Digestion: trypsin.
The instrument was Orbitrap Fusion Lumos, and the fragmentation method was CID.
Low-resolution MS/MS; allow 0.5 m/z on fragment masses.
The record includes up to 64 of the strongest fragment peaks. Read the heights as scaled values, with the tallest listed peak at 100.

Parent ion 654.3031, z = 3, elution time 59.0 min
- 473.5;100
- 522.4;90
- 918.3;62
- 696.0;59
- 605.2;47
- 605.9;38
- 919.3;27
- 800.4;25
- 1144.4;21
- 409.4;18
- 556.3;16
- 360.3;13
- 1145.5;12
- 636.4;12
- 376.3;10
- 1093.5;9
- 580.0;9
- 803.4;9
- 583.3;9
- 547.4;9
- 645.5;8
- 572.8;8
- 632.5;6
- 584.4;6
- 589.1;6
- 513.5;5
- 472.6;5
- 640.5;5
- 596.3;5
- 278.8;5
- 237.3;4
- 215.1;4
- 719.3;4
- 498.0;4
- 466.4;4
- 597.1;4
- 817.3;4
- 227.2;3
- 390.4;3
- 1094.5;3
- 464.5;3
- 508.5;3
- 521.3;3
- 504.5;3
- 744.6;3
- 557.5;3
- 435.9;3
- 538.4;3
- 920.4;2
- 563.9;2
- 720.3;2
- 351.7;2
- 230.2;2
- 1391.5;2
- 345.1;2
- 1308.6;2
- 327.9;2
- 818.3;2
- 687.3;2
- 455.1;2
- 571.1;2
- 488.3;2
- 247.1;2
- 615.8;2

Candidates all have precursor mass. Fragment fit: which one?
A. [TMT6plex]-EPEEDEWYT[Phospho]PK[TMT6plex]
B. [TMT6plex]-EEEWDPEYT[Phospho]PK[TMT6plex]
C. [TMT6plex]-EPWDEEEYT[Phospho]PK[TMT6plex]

The answer is B, [TMT6plex]-EEEWDPEYT[Phospho]PK[TMT6plex].

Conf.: 0.99
Fragment annotation: y1 +K[TMT6plex] at 376.3; y2++ +P at 237.3; y3++ +T[Phospho] at 327.9; y4 +Y at 817.3; y4++ at 409.4; y6++ +PE at 522.4; y7++ +D at 580.0; b2 +[TMT6plex]-EE at 488.3; b4 +EW at 803.4; b5 +D at 918.3; b6++ +P at 508.5; b7 +E at 1144.4; b7++ at 572.8; y3-H3PO4 at 556.3; y3-H2O at 636.4; y3-H3PO4++ at 278.8; y4-NH3 at 800.4; y4-H3PO4++ at 360.3; b7-H2O++ at 563.9; b8-H2O++ at 645.5; b9-H3PO4++ at 696.0; y4 isotope at 818.3; b5 isotope at 919.3; b7 isotope at 1145.5